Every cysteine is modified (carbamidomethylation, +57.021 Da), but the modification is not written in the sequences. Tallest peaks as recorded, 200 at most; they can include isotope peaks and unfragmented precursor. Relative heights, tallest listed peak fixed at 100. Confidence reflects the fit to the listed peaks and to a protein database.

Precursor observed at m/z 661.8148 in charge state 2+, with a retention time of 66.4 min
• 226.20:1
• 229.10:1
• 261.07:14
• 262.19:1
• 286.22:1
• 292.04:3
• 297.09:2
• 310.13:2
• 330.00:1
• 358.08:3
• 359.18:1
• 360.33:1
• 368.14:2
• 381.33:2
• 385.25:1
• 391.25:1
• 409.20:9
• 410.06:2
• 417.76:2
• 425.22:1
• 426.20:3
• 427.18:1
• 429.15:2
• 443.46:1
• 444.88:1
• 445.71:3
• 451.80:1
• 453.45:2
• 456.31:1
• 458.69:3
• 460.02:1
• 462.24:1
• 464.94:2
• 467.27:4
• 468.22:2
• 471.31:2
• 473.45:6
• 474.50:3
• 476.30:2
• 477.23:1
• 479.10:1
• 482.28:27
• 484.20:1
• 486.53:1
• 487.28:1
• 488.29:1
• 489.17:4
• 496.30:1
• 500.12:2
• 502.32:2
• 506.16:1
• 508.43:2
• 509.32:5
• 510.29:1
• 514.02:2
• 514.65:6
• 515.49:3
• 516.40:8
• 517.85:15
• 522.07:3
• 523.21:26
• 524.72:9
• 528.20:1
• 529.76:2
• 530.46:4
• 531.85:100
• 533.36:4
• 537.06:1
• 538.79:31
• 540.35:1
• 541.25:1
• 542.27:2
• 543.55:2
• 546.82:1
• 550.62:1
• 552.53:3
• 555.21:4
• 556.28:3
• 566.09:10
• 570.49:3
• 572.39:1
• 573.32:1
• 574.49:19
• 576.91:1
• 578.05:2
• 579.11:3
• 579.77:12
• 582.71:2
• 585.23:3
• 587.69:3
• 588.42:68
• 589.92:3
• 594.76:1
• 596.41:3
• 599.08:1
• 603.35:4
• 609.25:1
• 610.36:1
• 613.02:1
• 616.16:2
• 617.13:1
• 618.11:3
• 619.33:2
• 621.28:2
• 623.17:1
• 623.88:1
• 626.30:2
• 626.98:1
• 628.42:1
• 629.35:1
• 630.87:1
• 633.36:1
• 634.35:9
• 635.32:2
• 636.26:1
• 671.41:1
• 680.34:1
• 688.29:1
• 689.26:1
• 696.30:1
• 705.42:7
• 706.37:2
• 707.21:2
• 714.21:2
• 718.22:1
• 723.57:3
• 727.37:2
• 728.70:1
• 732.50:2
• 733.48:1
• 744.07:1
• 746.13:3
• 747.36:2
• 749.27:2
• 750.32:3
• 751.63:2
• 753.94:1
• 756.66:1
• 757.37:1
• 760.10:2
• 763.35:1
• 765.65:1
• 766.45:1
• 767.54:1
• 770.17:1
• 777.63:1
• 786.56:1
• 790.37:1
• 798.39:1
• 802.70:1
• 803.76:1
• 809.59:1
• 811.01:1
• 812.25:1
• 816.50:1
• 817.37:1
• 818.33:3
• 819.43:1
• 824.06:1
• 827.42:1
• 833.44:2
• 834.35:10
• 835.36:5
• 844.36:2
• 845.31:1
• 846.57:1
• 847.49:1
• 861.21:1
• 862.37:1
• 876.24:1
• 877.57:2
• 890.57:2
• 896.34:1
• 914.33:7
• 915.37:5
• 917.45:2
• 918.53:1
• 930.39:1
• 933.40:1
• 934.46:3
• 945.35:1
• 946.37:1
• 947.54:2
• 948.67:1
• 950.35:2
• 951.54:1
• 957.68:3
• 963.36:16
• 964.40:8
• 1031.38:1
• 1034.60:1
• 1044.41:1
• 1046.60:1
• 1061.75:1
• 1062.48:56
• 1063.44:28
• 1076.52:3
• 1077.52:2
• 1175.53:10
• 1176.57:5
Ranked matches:
1. GDHVPQAEEVIE [0.99]
Formula: C56H87N15O22 | Backbone bonds with an ion: 8 of 11 | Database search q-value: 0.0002 | Species: Schizosaccharomyces pombe | Observed mass: 1321.615 Da | Order taken from the database: G1-H3, P5-Q6
Fragment ions: 261.07 = y(2), 292.04 = b(3)-H2O, 310.13 = b(3), 409.20 = b(4), 410.06 = b(4) isotope, 482.28 = b(9)^2, 531.85 = b(10)^2, 588.42 = b(11)^2, 634.35 = b(6), 635.32 = b(6) isotope, 705.42 = b(7), 706.37 = b(7) isotope, 834.35 = b(8), 835.36 = b(8) isotope, 914.33 = y(8), 915.37 = y(8) isotope, 963.36 = b(9), 964.40 = b(9) isotope, 1062.48 = b(10), 1063.44 = b(10) isotope, 1175.53 = b(11), 1176.57 = b(11) isotope

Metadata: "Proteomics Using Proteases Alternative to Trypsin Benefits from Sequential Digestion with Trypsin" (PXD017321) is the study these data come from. Material from Schizosaccharomyces pombe OY26 was analysed. The sample: strain: oy26; material: whole cell lysate; extract: in-gel digest with GluC. Digestion: Glu-C. Acquired on LTQ Orbitrap Elite with CID. Fragments were measured at unit resolution, so match them within 0.5 m/z.